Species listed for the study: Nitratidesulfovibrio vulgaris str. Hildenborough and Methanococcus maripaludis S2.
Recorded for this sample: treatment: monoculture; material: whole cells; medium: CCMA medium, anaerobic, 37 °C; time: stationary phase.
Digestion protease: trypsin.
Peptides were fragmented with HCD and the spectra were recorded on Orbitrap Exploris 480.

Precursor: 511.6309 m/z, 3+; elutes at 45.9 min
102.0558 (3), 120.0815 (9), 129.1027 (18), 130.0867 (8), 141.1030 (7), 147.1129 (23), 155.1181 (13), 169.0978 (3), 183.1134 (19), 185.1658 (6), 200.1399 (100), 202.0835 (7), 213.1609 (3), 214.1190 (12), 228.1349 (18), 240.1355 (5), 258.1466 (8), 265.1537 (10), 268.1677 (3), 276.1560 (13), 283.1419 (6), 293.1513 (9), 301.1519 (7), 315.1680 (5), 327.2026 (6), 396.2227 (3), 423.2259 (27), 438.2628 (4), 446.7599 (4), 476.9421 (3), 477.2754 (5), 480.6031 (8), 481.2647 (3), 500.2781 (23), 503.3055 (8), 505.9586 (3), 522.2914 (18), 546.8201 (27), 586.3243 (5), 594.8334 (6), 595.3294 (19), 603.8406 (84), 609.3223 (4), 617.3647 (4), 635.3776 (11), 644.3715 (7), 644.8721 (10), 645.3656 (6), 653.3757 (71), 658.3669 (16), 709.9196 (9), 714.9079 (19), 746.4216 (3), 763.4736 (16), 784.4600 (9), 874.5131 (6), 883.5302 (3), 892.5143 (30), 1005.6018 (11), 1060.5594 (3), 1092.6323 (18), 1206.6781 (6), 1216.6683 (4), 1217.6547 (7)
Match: NLVNSIEKLVFEK
Confidence: 0.50
Also possible: NIVNSIEKLVFEK (confidence 0.50)
These differ only by I and L, which have the same mass.
Annotated peaks (best match): 147.1129 = y1, 276.1560 = y2, 423.2259 = y3, 522.2914 = y4, 635.3776 = y5, 763.4736 = y6, 892.5143 = y7, 446.7599 = y7 2+, 1005.6018 = y8, 503.3055 = y8 2+, 1092.6323 = y9, 546.8201 = y9 2+, 1206.6781 = y10, 603.8406 = y10 2+, 653.3757 = y11 2+, 709.9196 = y12 2+, 228.1349 = b2, 327.2026 = b3, 129.1027 = y1-H2O, 130.0867 = y1-NH3, 258.1466 = y2-H2O, 617.3647 = y5-H2O, 874.5131 = y7-H2O, 594.8334 = y10-H2O 2+, 595.3294 = y10-NH3 2+, 644.3715 = y11-H2O 2+, 200.1399 = a2, 505.9586 = precursor-NH3 3+, 185.1658 = LV-CO internal, 202.0835 = NS internal, 213.1609 = LV internal, 214.1190 = VN internal, 283.1419 = VNS-H2O internal, 301.1519 = VNS internal, 315.1680 = NSI internal, 102.0558 = imm(E), 120.0815 = imm(F), 644.8721 = y11-H2O 2+ isotope